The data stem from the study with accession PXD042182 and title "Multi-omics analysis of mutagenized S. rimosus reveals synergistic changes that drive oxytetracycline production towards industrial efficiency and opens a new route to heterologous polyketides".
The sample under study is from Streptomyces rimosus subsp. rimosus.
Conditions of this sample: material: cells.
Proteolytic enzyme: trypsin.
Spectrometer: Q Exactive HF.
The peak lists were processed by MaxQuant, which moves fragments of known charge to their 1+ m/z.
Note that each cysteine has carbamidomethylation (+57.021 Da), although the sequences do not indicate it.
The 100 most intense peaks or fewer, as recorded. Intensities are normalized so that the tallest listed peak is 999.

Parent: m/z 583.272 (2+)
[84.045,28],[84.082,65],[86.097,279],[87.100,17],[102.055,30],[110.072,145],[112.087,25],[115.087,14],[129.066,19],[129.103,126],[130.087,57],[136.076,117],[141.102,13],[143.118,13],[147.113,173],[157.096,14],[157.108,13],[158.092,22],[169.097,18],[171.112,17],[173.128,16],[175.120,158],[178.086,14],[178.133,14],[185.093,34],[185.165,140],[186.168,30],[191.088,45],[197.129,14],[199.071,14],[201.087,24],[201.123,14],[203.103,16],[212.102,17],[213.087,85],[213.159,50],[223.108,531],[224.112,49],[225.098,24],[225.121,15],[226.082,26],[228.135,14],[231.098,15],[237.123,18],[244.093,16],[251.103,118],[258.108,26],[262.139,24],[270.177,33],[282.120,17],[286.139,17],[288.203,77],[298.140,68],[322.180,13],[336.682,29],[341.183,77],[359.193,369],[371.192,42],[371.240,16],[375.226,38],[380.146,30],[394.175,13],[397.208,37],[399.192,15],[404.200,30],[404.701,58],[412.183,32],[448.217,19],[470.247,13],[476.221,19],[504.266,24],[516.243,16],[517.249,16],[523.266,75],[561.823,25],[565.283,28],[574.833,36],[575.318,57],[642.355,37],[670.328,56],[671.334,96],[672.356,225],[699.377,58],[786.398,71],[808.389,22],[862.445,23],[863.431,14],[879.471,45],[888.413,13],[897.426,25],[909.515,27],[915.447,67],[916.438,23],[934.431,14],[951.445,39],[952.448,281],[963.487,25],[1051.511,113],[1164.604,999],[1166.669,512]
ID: SYENPAEVEK - high, 99%
Calculated mass: 1164.5299 Da; Share of listed intensity explained: 28%; Bond coverage: 6 of 9; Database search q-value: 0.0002; Measured neutral mass: 1164.529 Da; Stretches of unproven order: S1-Y2, P5-A6, V8-E9
Labelled peaks: 147.113 [y1], 375.226 [y3], 504.266 [y4], 672.356 [y6], 336.682 [y6²⁺], 786.398 [y7], 915.447 [y8], 251.103 [b2], 380.146 [b3], 129.103 [y1-H2O], 130.087 [y1-NH3], 897.426 [y8-H2O], 223.108 [a2], 298.140 [PAE internal], 397.208 [PAEV internal], 412.183 [ENPA internal], 84.045 [imm. E-H2O], 84.082 [imm. K-NH3], 102.055 [imm. E], 136.076 [imm. Y], 224.112 [a2 13C]